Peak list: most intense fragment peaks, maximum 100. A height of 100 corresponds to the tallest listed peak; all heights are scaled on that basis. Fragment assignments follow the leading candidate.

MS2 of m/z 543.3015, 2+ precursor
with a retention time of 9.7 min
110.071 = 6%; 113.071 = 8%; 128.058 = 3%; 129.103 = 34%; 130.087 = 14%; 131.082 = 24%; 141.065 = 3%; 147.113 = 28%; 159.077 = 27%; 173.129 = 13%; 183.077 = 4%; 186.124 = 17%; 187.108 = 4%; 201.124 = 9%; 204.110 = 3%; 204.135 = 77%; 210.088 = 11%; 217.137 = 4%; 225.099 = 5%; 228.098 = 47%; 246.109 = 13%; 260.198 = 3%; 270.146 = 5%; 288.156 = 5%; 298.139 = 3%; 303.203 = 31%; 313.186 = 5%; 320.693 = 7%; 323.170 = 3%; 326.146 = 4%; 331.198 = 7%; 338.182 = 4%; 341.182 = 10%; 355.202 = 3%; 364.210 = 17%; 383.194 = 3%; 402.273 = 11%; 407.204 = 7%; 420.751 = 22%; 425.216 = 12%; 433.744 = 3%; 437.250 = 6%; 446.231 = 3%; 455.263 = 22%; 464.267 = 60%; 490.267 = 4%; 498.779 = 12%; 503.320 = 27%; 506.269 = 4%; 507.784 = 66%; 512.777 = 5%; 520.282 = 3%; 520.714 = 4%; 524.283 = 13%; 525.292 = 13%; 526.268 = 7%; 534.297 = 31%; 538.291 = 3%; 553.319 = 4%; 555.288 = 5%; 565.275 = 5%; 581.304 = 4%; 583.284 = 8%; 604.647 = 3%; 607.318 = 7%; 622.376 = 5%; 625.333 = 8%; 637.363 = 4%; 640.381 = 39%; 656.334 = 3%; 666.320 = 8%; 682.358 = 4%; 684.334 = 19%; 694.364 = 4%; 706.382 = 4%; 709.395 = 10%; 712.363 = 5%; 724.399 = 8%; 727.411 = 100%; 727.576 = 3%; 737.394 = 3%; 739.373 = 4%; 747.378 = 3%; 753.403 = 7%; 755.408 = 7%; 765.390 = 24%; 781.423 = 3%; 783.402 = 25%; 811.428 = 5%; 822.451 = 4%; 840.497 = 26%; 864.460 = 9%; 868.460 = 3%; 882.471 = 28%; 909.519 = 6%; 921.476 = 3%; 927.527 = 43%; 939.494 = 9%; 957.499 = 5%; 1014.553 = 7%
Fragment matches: 147.113 y1 | 204.135 y2 | 303.203 y3 | 402.273 y4 | 503.320 y5 | 640.381 y6 | 320.693 y6(2+) | 727.411 y7 | 364.210 y7(2+) | 840.497 y8 | 420.751 y8(2+) | 927.527 y9 | 464.267 y9(2+) | 1014.553 y10 | 507.784 y10(2+) | 159.077 b2 | 246.109 b3 | 583.284 b6 | 684.334 b7 | 783.402 b8 | 882.471 b9 | 939.494 b10 | 129.103 y1-H2O | 130.087 y1-NH3 | 186.124 y2-H2O | 187.108 y2-NH3 | 709.395 y7-H2O | 355.202 y7-H2O(2+) | 909.519 y9-H2O | 455.263 y9-H2O(2+) | 498.779 y10-H2O(2+) | 141.065 b2-H2O | 228.098 b3-H2O | 341.182 b4-H2O | 565.275 b6-H2O | 666.320 b7-H2O | 765.390 b8-H2O | 383.194 b8-H2O(2+) | 864.460 b9-H2O | 921.476 b10-H2O | 131.082 a2 | 555.288 a6 | 656.334 a7 | 755.408 a8 | 534.297 parent-H2O(2+) | 173.129 int SL-CO | 201.124 int SL | 225.099 int SH | 270.146 int SSL-H2O | 288.156 int SSL | 326.146 int SHT | 338.182 int LSH | 425.216 int SLSH | 437.250 int HTVV | 110.071 imm H
Likeliest peptide: ASSLSHTVVGK - 0.99
Formula: C46H80N14O16; Backbone bonds with an ion: 10 of 10; Precursor neutral mass: 1084.588 Da

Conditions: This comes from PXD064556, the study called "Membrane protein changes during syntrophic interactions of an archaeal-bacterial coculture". Organisms in this study: Nitratidesulfovibrio vulgaris str. Hildenborough and Methanococcus maripaludis S2. The sample: treatment: monoculture; material: whole cells; medium: CCMA medium, anaerobic, 37 °C; time: stationary phase. Enzymatic digestion was performed using trypsin. Instrument and fragmentation method: Orbitrap Exploris 480, HCD.